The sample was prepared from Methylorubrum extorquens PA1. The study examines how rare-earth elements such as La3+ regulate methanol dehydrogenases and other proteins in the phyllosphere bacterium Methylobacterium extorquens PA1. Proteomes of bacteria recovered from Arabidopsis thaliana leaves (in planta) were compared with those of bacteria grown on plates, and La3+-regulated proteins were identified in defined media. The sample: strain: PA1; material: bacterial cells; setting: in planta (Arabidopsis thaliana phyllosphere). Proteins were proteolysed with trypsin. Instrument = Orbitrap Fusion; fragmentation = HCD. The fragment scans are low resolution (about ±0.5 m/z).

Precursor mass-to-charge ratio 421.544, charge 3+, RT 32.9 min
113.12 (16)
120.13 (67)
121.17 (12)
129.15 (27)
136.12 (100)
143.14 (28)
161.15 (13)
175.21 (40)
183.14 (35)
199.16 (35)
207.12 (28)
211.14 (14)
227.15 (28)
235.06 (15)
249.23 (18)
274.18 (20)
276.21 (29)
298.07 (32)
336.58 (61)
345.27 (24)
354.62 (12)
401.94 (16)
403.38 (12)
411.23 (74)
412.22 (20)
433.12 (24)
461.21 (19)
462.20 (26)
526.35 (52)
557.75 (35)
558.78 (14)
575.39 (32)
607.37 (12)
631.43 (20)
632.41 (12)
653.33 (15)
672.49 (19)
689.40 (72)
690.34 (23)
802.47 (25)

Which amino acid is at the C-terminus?
R, that is, arginine.

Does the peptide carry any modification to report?
No, none.

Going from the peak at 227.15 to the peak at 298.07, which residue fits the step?
Between the peaks lies a gap of 70.92, matching alanine (A), for which the residue mass is 71.04.

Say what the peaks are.
175.21 is y1+, 274.18 is y2+, 411.23 is y3+, 526.35 is y4+, 689.40 is y5+, 345.27 is y5++, 802.47 is y6+, 401.94 is y6++, 227.15 is b2+, 298.07 is b3+, 461.21 is b4+, 199.16 is a2+, 136.12 is Y immonium, 412.22 is y3+ isotope, 690.34 is y5+ isotope

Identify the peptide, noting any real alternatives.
{"PEAYIYDHVR": "99%"}

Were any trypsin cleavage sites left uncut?
No missed sites.

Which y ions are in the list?
y1, y2, y3, y4, y5 and y6.

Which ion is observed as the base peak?
m/z 136.12 is identified as Y immonium, representing the immonium ion of tyrosine.

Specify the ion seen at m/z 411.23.
Peak m/z 411.23 -> y3+: the last 3 residues (HVR), charge 1+.